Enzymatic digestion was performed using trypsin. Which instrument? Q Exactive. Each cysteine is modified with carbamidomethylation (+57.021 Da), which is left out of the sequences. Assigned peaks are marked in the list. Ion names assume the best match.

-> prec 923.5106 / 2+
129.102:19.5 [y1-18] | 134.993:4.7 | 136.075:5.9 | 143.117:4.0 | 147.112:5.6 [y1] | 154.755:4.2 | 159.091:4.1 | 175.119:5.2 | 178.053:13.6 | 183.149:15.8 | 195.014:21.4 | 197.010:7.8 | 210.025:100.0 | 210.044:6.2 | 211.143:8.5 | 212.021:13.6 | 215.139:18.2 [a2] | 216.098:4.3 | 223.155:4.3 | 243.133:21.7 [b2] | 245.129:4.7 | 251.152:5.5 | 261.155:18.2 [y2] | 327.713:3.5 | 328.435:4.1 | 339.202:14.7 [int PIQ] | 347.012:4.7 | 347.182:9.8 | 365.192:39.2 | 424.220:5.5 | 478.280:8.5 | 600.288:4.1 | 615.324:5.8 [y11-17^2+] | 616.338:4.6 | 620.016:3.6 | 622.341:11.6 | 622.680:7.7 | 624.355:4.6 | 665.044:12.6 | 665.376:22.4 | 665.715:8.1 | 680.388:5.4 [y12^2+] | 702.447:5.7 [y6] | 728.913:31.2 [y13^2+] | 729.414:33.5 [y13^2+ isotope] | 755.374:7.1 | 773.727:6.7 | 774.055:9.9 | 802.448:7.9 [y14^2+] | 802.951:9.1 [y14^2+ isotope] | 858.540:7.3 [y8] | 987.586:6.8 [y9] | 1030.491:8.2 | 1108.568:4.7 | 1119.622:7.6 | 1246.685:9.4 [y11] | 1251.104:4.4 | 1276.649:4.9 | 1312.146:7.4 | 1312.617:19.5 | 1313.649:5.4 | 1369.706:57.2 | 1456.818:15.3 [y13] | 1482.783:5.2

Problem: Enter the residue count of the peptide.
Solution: 16 amino acid residues.

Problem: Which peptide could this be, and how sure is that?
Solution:
#1 ELFPIQMEGVKLTVNK - 0.99

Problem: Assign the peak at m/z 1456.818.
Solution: m/z: 1456.818 | Ion: y13 | Description: the last 13 residues (PIQMEGVKLTVNK), charge 1+

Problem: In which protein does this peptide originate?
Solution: Mitochondrial import receptor subunit TOM40 homolog (TOMM40, O96008, Homo sapiens), residues 92 to 107.

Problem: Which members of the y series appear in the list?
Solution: y1, y2, y6, y8, y9, y11, y12, y13 and y14.